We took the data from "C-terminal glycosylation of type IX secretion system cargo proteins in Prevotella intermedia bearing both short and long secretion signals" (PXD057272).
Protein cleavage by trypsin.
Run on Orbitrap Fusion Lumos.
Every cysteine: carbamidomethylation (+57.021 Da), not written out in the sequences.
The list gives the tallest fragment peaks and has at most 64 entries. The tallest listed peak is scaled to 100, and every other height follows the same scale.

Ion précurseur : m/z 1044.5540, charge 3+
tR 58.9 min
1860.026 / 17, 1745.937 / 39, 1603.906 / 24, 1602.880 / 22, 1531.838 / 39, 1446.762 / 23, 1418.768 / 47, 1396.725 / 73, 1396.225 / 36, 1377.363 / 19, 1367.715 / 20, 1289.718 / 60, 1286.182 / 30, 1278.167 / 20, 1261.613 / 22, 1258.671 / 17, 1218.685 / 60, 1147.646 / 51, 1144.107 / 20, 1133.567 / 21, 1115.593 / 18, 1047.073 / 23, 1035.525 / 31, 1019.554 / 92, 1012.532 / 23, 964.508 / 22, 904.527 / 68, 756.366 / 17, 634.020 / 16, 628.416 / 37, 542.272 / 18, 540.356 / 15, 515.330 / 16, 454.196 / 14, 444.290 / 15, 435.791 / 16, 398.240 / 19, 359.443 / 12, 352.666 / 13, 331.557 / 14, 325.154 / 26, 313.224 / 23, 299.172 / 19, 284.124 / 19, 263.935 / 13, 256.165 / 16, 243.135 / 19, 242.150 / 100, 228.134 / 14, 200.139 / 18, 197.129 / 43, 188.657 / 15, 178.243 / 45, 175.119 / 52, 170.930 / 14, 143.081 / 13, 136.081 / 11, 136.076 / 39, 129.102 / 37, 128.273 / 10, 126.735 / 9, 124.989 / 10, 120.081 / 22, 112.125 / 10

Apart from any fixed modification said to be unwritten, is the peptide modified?
Yes. Present: methylation on E15.

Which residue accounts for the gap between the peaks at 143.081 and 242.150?
Spacing 99.069 -> valine (V), residue mass 99.068.

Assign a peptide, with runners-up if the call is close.
AAVVGYGNIGHYAIE(me)ALEAAKDFEIAGIVR
Confidence in the match: 90%

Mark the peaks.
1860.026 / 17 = unassigned, 1745.937 / 39 = y16, 1603.906 / 24 = unassigned, 1602.880 / 22 = y15, 1531.838 / 39 = y14, 1446.762 / 23 = unassigned, 1418.768 / 47 = y13, 1396.725 / 73 = y26++ iso1, 1396.225 / 36 = y26++, 1377.363 / 19 = unassigned, 1367.715 / 20 = y25++, 1289.718 / 60 = y12, 1286.182 / 30 = y24++, 1278.167 / 20 = unassigned, 1261.613 / 22 = unassigned, 1258.671 / 17 = unassigned, 1218.685 / 60 = y11, 1147.646 / 51 = y10, 1144.107 / 20 = y21++, 1133.567 / 21 = unassigned, 1115.593 / 18 = y20++, 1047.073 / 23 = y19++, 1035.525 / 31 = unassigned, 1019.554 / 92 = y9, 1012.532 / 23 = unassigned, 964.508 / 22 = unassigned, 904.527 / 68 = y8, 756.366 / 17 = unassigned, 634.020 / 16 = unassigned, 628.416 / 37 = y6, 542.272 / 18 = unassigned, 540.356 / 15 = unassigned, 515.330 / 16 = y5, 454.196 / 14 = unassigned, 444.290 / 15 = y4, 435.791 / 16 = unassigned, 398.240 / 19 = b5, 359.443 / 12 = unassigned, 352.666 / 13 = unassigned, 331.557 / 14 = unassigned, 325.154 / 26 = unassigned, 313.224 / 23 = unassigned, 299.172 / 19 = unassigned, 284.124 / 19 = unassigned, 263.935 / 13 = unassigned, 256.165 / 16 = int(VVG), 243.135 / 19 = int(LE), 242.150 / 100 = b3, 228.134 / 14 = int(NI), 200.139 / 18 = int(AK), 197.129 / 43 = unassigned, 188.657 / 15 = unassigned, 178.243 / 45 = unassigned, 175.119 / 52 = y1, 170.930 / 14 = unassigned, 143.081 / 13 = b2, 136.081 / 11 = unassigned, 136.076 / 39 = Imm-Y, 129.102 / 37 = unassigned, 128.273 / 10 = unassigned, 126.735 / 9 = unassigned, 124.989 / 10 = unassigned, 120.081 / 22 = Imm-F, 112.125 / 10 = unassigned

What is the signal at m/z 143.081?
m/z 143.081, ion b2, the first 2 residues (AA), charge 1+.

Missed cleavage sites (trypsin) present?
It contains 1, located after K21.

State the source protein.
Meso-diaminopimelate D-dehydrogenase (CLI71_10825, A0A0S3UJ72), residues 6 to 35; the same sequence is also encoded elsewhere (other genes: 5).

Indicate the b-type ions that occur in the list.
b2, b3 and b5.